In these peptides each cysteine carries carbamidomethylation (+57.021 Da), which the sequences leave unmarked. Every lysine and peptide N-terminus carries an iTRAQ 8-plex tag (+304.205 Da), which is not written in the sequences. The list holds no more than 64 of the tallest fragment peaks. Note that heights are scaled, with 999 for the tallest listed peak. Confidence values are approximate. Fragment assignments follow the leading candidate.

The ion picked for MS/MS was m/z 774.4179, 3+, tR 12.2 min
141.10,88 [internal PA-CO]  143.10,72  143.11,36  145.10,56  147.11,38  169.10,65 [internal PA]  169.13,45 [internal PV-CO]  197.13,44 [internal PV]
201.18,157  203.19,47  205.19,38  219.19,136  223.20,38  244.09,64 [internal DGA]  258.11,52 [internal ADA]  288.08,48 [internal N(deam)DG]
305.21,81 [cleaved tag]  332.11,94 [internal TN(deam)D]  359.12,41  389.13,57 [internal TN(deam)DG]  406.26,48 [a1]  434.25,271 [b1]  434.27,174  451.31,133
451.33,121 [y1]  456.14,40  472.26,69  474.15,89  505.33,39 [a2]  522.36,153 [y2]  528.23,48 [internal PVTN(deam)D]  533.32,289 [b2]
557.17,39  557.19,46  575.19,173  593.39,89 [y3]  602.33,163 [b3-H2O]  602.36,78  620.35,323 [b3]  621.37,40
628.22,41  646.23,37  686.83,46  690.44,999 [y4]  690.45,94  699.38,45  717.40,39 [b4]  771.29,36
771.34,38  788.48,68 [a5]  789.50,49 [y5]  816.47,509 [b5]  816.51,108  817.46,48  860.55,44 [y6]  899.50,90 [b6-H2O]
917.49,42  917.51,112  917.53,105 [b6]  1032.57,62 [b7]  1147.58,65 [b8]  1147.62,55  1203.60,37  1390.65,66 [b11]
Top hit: EVSPVTN(deam)DGADAAVPAAK
Reliability: leaning, 80%
Lower-ranked matches: EVSPVTNDGADAAVPAAK picked at isotope +1, doubtful, 10%
Either deamidation, or the instrument picked a heavier isotope.
Source protein: Glucose-6-phosphate isomerase (Ahy_A08g038524, A0A445BTQ1)
Taxon: Arachis hypogaea

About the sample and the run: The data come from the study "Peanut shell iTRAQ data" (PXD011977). This sample is of Arachis hypogaea origin. Conditions of this sample: run type: fraction series; material: shell; extract: high-pH reversed-phase peptide fraction; itraq channels: mixed treatment conditions. The protease here was trypsin. The instrument in this experiment was TripleTOF 5600.